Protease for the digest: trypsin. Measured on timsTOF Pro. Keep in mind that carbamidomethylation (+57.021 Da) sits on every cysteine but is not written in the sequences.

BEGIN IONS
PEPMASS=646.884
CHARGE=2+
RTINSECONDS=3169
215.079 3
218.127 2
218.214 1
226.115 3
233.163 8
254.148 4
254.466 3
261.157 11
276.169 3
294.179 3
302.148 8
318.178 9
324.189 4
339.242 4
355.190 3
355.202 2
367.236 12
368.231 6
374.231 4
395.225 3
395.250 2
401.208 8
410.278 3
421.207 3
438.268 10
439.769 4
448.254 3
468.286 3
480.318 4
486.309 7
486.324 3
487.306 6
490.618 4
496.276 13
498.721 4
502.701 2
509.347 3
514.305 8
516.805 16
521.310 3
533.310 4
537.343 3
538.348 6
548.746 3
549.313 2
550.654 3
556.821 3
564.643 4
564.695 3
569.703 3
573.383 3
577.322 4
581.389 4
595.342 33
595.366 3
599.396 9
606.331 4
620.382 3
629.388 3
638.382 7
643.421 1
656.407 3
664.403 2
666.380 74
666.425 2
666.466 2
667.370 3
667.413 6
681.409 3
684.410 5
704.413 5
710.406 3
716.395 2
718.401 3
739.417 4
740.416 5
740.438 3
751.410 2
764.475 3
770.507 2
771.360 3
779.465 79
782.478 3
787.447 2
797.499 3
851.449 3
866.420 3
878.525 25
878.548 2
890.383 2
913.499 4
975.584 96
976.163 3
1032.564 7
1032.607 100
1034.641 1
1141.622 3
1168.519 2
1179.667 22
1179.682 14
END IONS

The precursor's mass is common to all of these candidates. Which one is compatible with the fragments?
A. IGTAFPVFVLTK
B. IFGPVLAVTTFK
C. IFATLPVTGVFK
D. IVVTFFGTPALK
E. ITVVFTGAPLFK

Best fit: B
For the b and y ions, the match counts are 1 for A, 16 for B, 6 for C, 1 for D and 3 for E.

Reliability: 99%
Matched peaks: a2 233.163, internal-GPV 254.148, b2 261.157, y2-H2O 276.169, y2 294.179, internal-FGP 302.148, b3 318.178, y3 395.225, y8^2+ 439.769, internal-PVLAV 480.318, a5 486.309, y4 496.276, b5 514.305, y10^2+ 516.805, y5 595.342, y6 666.380, y7 779.465, b8 797.499, y8 878.525, y9 975.584, y10 1032.607, y11 1179.682